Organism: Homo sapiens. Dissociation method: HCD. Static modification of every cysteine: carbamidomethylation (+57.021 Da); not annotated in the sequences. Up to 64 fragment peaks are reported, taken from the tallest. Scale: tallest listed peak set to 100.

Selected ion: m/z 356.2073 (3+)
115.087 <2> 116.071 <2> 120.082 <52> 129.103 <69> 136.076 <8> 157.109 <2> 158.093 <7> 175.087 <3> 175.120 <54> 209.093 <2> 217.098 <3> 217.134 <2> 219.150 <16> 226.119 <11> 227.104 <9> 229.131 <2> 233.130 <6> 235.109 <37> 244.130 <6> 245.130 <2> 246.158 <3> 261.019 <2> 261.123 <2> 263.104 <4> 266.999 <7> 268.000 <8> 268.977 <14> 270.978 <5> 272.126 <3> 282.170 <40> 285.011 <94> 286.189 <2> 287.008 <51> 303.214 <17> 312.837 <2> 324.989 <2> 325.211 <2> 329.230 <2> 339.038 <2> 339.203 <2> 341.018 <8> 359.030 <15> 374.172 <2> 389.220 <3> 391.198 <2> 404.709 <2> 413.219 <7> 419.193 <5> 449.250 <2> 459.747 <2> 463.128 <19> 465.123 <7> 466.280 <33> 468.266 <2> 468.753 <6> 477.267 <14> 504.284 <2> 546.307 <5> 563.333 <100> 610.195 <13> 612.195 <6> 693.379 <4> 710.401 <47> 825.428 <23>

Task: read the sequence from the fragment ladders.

For precursor m/z 356.2073 and charge 3+: neutral mass 1065.600 Da.

y ladder, read from the C-terminal end, beginning with water plus a proton (19.018):
y1 175.120: +156.102 = R
y2 303.214: +128.094 = K
y3 466.280: +163.066 = Y
y4 563.333: +97.053 = P
y5 710.401: +147.068 = F
y6 825.428: +115.027 = D
Beyond the last y ion, up to the whole peptide (MH+): 241.18 = tentatively K + L/I, order unknown

That gives [241.18]DFPYKR; these steps do not settle the rest.

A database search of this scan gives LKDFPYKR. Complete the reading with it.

241.18: LK, 241.179 by calculation
The peptide's calculated mass is 1065.597 Da.

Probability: 99%
Peak identities:
* 563.333 = y4
* 175.120 = y1
* 120.082 = Imm-F
* 710.401 = y5
* 282.170 = y4^2
* 235.109 = internal-DF-CO
* 466.280 = y3
* 825.428 = y6
* 303.214 = y2
* 477.267 = y7^2
* 136.076 = Imm-Y
* 413.219 = y6^2
* 158.093 = y1-NH3
* 468.753 = y7-NH3^2
* 233.130 = internal-PY-CO
* 244.130 = b4-NH3^2
* 546.307 = y4-NH3
* 693.379 = y5-NH3
* 263.104 = internal-DF
* 389.220 = internal-PYK
* 391.198 = internal-KDF
* 261.123 = internal-PY
* 217.134 = internal-FP-CO
* 404.709 = y6-NH3^2
* 157.109 = y1-H2O
* 504.284 = b4
* 449.250 = y3-NH3
* 245.130 = internal-FP
* 286.189 = y2-NH3
* 339.203 = b3-H2O